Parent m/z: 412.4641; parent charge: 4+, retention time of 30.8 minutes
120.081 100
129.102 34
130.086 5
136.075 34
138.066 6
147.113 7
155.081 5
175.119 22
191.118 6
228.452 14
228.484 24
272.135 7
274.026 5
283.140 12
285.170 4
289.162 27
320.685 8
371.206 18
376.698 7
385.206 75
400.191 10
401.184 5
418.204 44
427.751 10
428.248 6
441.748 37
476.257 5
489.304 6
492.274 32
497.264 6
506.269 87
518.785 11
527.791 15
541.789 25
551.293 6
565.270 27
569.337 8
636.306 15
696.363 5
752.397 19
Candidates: {"RRQQAELEAFENR": "99%"}
Modified residues: none | Calculated monoisotopic mass: 1645.8285 Da | Mass error: -0.7 ppm | Matched intensity: 64% | Cleavages seen: 9 of 12 | Protein's organism: Homo sapiens | Measured neutral mass: 1645.827 Da
Fragment ions: 120.081 imm F, 506.269 b8^2, 385.206 b6^2, 418.204 y3, 441.748 b7^2, 565.270 y4, 289.162 y2, 541.789 b9^2, 175.119 y1, 636.306 y5, 283.140 y4^2, 400.191 y3-H2O, 320.685 b5^2, 376.698 b6-NH3^2, 272.135 y2-NH3, 497.264 b8-H2O^2, 285.170 b4^2

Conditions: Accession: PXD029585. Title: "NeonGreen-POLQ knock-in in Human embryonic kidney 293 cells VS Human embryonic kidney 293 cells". Organism(s): Homo sapiens. Experimental condition: strain: HEK-293T; material: nuclear extract; extract: mNeonGreen-Trap immunoprecipitation. The digesting enzyme was trypsin. Data were collected with HCD fragmentation on Orbitrap Exploris 480.